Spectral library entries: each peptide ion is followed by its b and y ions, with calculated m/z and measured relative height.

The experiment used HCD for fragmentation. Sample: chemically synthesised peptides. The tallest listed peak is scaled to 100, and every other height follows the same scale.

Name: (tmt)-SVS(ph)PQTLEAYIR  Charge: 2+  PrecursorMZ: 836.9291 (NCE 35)
Masse 175.119 Int. 58 (y1)
Masse 288.203 Int. 10 (y2)
Masse 317.202 Int. 63 (b1)
Masse 416.271 Int. 36 (b2)
Masse 451.266 Int. 9 (y3)
Masse 522.303 Int. 55 (y4)
Masse 583.269 Int. 3 (b3)
Masse 651.346 Int. 9 (y5)
Masse 764.430 Int. 15 (y6)
Masse 808.380 Int. 3 (b5)
Masse 865.478 Int. 13 (y7)
Masse 993.536 Int. 5 (y8)
Masse 1090.589 Int. 100 (y9)
Masse 1151.555 Int. 3 (b8)
Masse 1222.592 Int. 3 (b9)

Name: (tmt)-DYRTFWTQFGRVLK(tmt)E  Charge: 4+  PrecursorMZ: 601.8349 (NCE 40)
Masse 148.060 Int. 3 (y1)
Masse 332.684 Int. 16 (b3^2)
Masse 345.197 Int. 100 (b1)
Masse 383.208 Int. 4 (b4^2)
Masse 437.290 Int. 2 (y5^2)
Masse 456.742 Int. 4 (b5^2)
Masse 465.800 Int. 7 (y6^2)
Masse 505.318 Int. 29 (y2)
Masse 508.260 Int. 7 (b2)
Masse 539.335 Int. 15 (y7^2)
Masse 549.782 Int. 8 (b6^2)
Masse 563.290 Int. 12 (b11^3)
Masse 600.306 Int. 10 (b7^2)
Masse 603.364 Int. 18 (y8^2)
Masse 618.402 Int. 27 (y3)
Masse 633.026 Int. 2 (y13^3)
Masse 634.007 Int. 2 (b13^3)
Masse 653.888 Int. 47 (y9^2)
Masse 664.335 Int. 25 (b8^2)
Masse 687.381 Int. 81 (y14^3)
Masse 717.471 Int. 20 (y4)
Masse 737.869 Int. 5 (b9^2)
Masse 746.927 Int. 29 (y10^2)
Masse 766.380 Int. 8 (b10^2)
Masse 820.462 Int. 9 (y11^2)
Masse 870.985 Int. 13 (y12^2)

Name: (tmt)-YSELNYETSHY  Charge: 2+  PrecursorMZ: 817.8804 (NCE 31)
Masse 319.140 Int. 89 (y2)
Masse 393.234 Int. 17 (b1)
Masse 406.172 Int. 31 (y3)
Masse 480.266 Int. 9 (b2)
Masse 507.220 Int. 20 (y4)
Masse 609.308 Int. 45 (b3)
Masse 636.262 Int. 6 (y5)
Masse 722.392 Int. 41 (b4)
Masse 727.344 Int. 13 (b10^2)
Masse 799.326 Int. 5 (y6)
Masse 836.435 Int. 100 (b5)
Masse 913.369 Int. 3 (y7)
Masse 999.498 Int. 35 (b6)
Masse 1026.453 Int. 3 (y8)
Masse 1128.541 Int. 48 (b7)
Masse 1229.589 Int. 33 (b8)
Masse 1242.527 Int. 3 (y10)
Masse 1316.621 Int. 39 (b9)

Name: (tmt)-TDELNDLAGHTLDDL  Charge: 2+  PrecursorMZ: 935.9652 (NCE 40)
Masse 132.102 Int. 1 (y1)
Masse 247.129 Int. 2 (y2)
Masse 331.218 Int. 11 (b1)
Masse 362.156 Int. 1 (y3)
Masse 446.245 Int. 44 (b2)
Masse 575.287 Int. 41 (b3)
Masse 576.288 Int. 5 (y5)
Masse 648.325 Int. 2 (b10^2)
Masse 688.371 Int. 22 (b4)
Masse 698.849 Int. 2 (b11^2)
Masse 713.346 Int. 1 (y6)
Masse 802.414 Int. 13 (b5)
Masse 917.441 Int. 100 (b6)
Masse 1030.525 Int. 22 (b7)
Masse 1101.562 Int. 18 (b8)
Masse 1158.584 Int. 26 (b9)

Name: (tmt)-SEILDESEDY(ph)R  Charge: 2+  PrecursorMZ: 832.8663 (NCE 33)
Masse 175.119 Int. 14 (y1)
Masse 317.202 Int. 9 (b1)
Masse 418.149 Int. 100 (y2)
Masse 446.245 Int. 23 (b2)
Masse 533.176 Int. 7 (y3)
Masse 559.329 Int. 17 (b3)
Masse 672.413 Int. 13 (b4)
Masse 749.250 Int. 12 (y5)
Masse 787.440 Int. 42 (b5)
Masse 878.293 Int. 19 (y6)
Masse 916.482 Int. 12 (b6)
Masse 993.320 Int. 7 (y7)
Masse 1003.515 Int. 5 (b7)
Masse 1106.404 Int. 8 (y8)
Masse 1132.557 Int. 6 (b8)
Masse 1219.488 Int. 6 (y9)
Masse 1247.584 Int. 33 (b9)
Masse 1348.530 Int. 3 (y10)
Masse 1490.614 Int. 4 (b10)

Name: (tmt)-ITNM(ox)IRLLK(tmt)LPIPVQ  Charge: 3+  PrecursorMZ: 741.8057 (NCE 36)
Masse 147.076 Int. 75 (y1)
Masse 246.145 Int. 20 (y2)
Masse 343.198 Int. 100 (y3)
Masse 343.254 Int. 20 (b1)
Masse 444.302 Int. 5 (b2)
Masse 487.786 Int. 5 (b6^2)
Masse 553.334 Int. 10 (y5)
Masse 558.345 Int. 10 (b3)
Masse 705.380 Int. 5 (b4)
Masse 760.018 Int. 5 (y11^2)
Masse 779.499 Int. 15 (b9^2)
Masse 836.041 Int. 20 (b10^2)
Masse 884.568 Int. 15 (b11^2)
Masse 941.110 Int. 35 (b12^2)
Masse 1039.170 Int. 5 (b14^2)

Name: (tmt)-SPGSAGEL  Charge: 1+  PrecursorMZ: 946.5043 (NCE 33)
Masse 317.202 Int. 88 (b1)
Masse 318.166 Int. 1 (y3)
Masse 389.203 Int. 2 (y4)
Masse 414.255 Int. 2 (b2)
Masse 471.276 Int. 10 (b3)
Masse 476.235 Int. 2 (y5)
Masse 533.257 Int. 1 (y6)
Masse 558.308 Int. 29 (b4)
Masse 629.346 Int. 25 (b5)
Masse 630.309 Int. 100 (y7)
Masse 686.367 Int. 13 (b6)
Masse 815.410 Int. 34 (b7)